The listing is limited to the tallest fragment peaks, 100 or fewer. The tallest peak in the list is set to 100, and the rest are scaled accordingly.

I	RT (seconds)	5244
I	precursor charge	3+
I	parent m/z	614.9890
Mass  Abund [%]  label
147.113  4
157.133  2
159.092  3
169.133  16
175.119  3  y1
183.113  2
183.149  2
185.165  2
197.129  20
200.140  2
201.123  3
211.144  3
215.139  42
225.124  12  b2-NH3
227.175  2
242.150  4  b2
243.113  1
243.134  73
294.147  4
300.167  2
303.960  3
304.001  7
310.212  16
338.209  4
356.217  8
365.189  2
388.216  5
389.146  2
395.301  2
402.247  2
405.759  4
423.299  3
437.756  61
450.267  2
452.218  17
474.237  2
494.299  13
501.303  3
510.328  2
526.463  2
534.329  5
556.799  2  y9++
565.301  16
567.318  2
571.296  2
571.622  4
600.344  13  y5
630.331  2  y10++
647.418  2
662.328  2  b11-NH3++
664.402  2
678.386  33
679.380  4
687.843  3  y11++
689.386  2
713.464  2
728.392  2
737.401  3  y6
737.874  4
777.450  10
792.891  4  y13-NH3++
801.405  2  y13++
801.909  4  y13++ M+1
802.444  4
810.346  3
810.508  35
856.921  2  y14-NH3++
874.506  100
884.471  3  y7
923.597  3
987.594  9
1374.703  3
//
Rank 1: IQQVDFDLFHPSLQR [0.90]
Formula: C84H127N23O24
Theoretical neutral mass: 1841.9424 Da
From protein: NADH dehydrogenase (ubiquinone) complex I, assembly factor 6 (NDUFAF6, A7YVD7)
Position in protein: 301-315
Protein's organism: Bos taurus
Neutral mass: 1841.945 Da
Order not fixed by the main ion series: I1-Q2, Q3-V4, D7-L8, P11-Q14
Another precursor seems to contribute: ELLPVLISAM[Oxidation]K, 2+, precursor 615.36. Ions: 147.113 y1, 243.134 b2, 294.147 y2, 356.217 b3, 452.218 y4, 565.301 y5, 678.386 y6, 777.450 y7, 874.506 y8, 987.594 y9

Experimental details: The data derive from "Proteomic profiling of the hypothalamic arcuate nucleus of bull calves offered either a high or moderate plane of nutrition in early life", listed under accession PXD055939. Species of origin: Bos taurus. Experimental condition: material: hypothalamic arcuate nucleus. Proteolysis was carried out with trypsin. Mass spectrometer: Q Exactive HF. Fragmentation method: HCD.